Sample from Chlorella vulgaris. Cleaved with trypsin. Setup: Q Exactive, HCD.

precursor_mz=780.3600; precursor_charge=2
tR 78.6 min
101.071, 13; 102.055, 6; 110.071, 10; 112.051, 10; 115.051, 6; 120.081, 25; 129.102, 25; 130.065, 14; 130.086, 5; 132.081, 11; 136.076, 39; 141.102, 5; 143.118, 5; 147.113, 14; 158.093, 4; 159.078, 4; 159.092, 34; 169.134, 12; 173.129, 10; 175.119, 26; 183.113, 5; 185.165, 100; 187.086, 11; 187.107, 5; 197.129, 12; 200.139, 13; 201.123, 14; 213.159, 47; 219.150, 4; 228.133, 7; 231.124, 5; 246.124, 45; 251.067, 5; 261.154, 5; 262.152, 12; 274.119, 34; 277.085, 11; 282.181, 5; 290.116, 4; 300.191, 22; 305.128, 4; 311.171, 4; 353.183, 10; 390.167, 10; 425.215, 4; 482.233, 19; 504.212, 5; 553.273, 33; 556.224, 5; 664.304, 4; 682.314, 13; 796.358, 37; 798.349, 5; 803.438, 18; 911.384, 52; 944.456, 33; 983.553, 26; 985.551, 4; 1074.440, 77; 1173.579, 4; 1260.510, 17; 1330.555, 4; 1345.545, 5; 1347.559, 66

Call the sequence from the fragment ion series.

Since the precursor at m/z 780.3600 has charge 2+, its neutral mass is 1558.705 Da.

The y series goes from the C-terminus, and its starting value is water plus a proton (19.018):
y1 175.119: +156.101 = R
y2 262.152: +87.033 = S
y3 425.215: +163.063 = Y
y4 482.233: +57.018 = G
y5 553.273: +71.040 = A
y6 682.314: +129.041 = E
y7 796.358: +114.044 = N
y8 911.384: +115.026 = D
y9 1074.440: +163.056 = Y
y10 1260.510: +186.070 = W
y11 1347.559: +87.049 = S
Last y ion to whole peptide (MH+): 212.15 = a gap, perhaps L/I + V

Reading from the N-terminal end, the b series starts at a proton (1.007):
b2 213.159: +212.152 = a gap, perhaps L/I + V
b3 300.191: +87.032 = S

So far the sequence reads [212.152 Da]SWYDNEAGYSR, with masses in place of the unread parts.

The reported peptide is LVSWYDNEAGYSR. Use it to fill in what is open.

The gap of 212.152 is LV, calculated 212.152.
The peptide's calculated mass is 1558.705 Da.

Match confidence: 99%
Assignments: 175.119 -> y1, 262.152 -> y2, 425.215 -> y3, 482.233 -> y4, 553.273 -> y5, 682.314 -> y6, 796.358 -> y7, 911.384 -> y8, 1074.440 -> y9, 1260.510 -> y10, 1347.559 -> y11, 213.159 -> b2, 300.191 -> b3, 158.093 -> y1-NH3, 664.304 -> y6-H2O, 390.167 -> y7-NH3++, 282.181 -> b3-H2O, 185.165 -> a2, 187.107 -> internal VS, 246.124 -> internal SW-CO, 274.119 -> internal SW, 102.055 -> imm. E, 136.076 -> imm. Y, 159.092 -> imm. W